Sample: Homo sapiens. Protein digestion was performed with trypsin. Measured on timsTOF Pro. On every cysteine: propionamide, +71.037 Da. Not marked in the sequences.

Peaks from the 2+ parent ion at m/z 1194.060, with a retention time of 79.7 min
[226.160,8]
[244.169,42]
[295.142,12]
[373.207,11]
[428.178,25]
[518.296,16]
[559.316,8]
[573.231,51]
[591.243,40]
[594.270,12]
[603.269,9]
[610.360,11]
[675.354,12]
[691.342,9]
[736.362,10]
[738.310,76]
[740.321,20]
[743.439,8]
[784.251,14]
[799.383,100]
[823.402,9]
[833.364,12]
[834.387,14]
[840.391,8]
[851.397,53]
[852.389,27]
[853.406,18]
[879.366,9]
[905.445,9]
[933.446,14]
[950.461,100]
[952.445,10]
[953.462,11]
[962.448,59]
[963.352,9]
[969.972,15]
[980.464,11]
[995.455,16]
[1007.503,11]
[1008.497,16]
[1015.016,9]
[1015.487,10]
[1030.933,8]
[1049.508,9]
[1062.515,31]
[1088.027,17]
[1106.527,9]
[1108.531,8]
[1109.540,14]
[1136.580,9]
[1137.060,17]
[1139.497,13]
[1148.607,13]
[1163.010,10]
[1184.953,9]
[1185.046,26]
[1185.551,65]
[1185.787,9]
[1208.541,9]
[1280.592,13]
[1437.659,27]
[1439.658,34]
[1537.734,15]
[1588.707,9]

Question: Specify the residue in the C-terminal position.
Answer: Lysine (K)

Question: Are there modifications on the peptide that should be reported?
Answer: Yes, this peptide has oxidation on M12.

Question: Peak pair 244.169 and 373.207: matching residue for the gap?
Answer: Gap of 129.038 observed, consistent with residue mass 129.043 for glutamate (E).

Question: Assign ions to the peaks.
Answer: 244.17 = y_2 +PK, 373.21 = y_3 +E, 799.38 = y_7, 962.45 = y_8 +Y, 1208.54 = y_10 +M(ox)V, 1437.66 = y_13 +GTA, 980.46 = y_17(2+), 1088.03 = y_19(2+) +NT, 428.18 = b_4, 591.24 = b_5 +Y, 738.31 = b_6 +F, 851.40 = b_7 +I, 950.46 = b_8 +V, 1007.50 = b_9 +G, 1108.53 = b_10 +T, 573.23 = b_5-18, 933.45 = b_8-17, 823.40 = a_7, 1185.05 = precursor-18(2+), 1185.55 = precursor-17(2+), 736.36 = internal-PNTYFI

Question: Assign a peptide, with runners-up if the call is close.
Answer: DPNTYFIVGTAM(ox)VYPEEAEPK (very high)

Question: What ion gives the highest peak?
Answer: The ion at m/z 799.383 is y_7, corresponding to the last 7 residues (PEEAEPK), charge 1+.

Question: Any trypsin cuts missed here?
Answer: None were missed.

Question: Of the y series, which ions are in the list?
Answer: y2, y3, y7, y8, y10, y13, y17 and y19.